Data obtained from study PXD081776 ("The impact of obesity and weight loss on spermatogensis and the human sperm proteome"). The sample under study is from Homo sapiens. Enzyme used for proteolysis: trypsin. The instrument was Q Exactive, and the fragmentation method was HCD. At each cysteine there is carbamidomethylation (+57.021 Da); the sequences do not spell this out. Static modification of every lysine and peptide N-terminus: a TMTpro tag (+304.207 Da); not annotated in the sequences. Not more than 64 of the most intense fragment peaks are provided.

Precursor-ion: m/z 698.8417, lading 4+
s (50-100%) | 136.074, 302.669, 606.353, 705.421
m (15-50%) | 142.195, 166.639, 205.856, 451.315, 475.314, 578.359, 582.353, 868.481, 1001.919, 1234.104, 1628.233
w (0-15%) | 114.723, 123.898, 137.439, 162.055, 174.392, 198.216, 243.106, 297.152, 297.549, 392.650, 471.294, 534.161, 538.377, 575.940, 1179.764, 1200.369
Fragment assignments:
451.32  y1 +K
582.35  y2 +M
475.31  b2 +GL
606.35  b3 +M
705.42  b4 +V
868.48  b5 +Y
578.36  a3
243.11  NQ internal
136.07  Y immonium
Peptide call: GLMVYANQVASDM(+15.99)MVS(+79.97)LMK
Assignment confidence: tentative
Close rivals: GLMVYANQVAS(+79.97)DMM(+15.99)VSLMK, doubtful; GLMVYANQVAS(+79.97)DM(+15.99)MVSLMK, doubtful
The fragments leave the site open.
Taxon: Homo sapiens | Measured neutral mass: 2791.338 Da